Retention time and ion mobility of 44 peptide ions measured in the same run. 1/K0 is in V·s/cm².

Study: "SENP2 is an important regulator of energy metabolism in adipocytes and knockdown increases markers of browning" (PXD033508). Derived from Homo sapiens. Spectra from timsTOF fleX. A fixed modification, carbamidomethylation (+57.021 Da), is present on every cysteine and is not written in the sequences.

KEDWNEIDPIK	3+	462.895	30.3	0.753
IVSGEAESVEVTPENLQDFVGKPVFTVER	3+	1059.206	62.0	1.025
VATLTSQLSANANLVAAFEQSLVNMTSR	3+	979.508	80.6	1.044
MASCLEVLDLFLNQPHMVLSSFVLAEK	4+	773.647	80.4	0.980
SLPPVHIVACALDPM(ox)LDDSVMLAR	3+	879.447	66.8	0.941
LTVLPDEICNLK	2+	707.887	45.1	0.980
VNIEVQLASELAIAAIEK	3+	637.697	79.8	0.892
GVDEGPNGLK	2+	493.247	6.0	0.785
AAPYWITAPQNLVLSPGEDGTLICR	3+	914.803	71.6	0.969
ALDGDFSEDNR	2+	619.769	12.9	0.883
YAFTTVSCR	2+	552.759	18.7	0.861
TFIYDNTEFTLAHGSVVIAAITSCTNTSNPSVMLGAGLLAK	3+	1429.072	79.4	1.227
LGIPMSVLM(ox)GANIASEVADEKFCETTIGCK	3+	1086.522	76.8	1.164
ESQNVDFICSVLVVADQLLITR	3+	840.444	81.4	1.015
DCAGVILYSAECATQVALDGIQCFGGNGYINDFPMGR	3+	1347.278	80.9	1.170
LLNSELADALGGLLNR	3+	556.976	79.1	0.842
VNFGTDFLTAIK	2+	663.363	61.3	0.925
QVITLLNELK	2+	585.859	52.8	0.907
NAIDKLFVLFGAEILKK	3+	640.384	79.5	0.907
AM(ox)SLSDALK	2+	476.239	14.0	0.814
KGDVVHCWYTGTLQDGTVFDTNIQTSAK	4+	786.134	47.0	0.871
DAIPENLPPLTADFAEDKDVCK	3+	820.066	50.5	0.905
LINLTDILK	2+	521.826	64.0	0.852
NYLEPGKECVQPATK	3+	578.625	10.2	0.852
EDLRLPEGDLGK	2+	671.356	25.2	0.907
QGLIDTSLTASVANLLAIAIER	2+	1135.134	81.1	1.272
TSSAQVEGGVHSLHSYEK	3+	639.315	9.2	0.908
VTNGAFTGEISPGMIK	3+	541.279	38.3	0.815
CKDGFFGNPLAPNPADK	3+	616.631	35.8	0.815
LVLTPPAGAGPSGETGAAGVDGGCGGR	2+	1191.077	29.2	1.208
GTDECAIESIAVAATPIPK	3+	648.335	52.7	0.925
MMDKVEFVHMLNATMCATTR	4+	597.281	57.4	0.839
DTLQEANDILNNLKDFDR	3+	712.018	77.3	0.906
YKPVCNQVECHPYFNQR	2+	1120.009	14.1	1.172
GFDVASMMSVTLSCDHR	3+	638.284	59.5	0.878
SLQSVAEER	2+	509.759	8.1	0.820
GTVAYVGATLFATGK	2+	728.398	48.1	0.949
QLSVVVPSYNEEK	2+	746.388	29.9	0.997
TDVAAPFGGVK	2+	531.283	23.2	0.851
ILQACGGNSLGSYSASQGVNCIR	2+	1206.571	31.6	1.195
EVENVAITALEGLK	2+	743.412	59.0	0.980
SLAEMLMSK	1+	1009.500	47.2	1.148
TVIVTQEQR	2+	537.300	6.0	0.834
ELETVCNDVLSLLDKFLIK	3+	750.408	80.7	0.952